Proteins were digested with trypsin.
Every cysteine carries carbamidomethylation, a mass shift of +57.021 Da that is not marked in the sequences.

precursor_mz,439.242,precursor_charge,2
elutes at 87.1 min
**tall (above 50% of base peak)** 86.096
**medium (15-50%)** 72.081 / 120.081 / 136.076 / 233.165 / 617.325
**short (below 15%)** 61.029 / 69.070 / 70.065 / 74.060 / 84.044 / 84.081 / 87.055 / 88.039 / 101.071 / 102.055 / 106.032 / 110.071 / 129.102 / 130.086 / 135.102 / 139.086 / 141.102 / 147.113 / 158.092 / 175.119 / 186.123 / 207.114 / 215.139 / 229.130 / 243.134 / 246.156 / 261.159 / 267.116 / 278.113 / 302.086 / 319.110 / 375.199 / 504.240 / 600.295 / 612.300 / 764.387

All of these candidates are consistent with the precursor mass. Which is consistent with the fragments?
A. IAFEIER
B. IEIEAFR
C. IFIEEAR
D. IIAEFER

C (IFIEEAR). Matched fragment ions of the b and y series: 2 for A, 3 for B, 7 for C and 2 for D.

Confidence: near certain
Marked peaks: E-H2O immonium (84.044), L/I immonium (86.096), E immonium (102.055), F immonium (120.081), y1-NH3 (158.092), y1 (175.119), internal IE-CO (215.139), y2-NH3 (229.130), a2 (233.165), internal IE (243.134), y2 (246.156), b2 (261.159), y3 (375.199), y4 (504.240), y5-NH3 (600.295), y5 (617.325), y6 (764.387)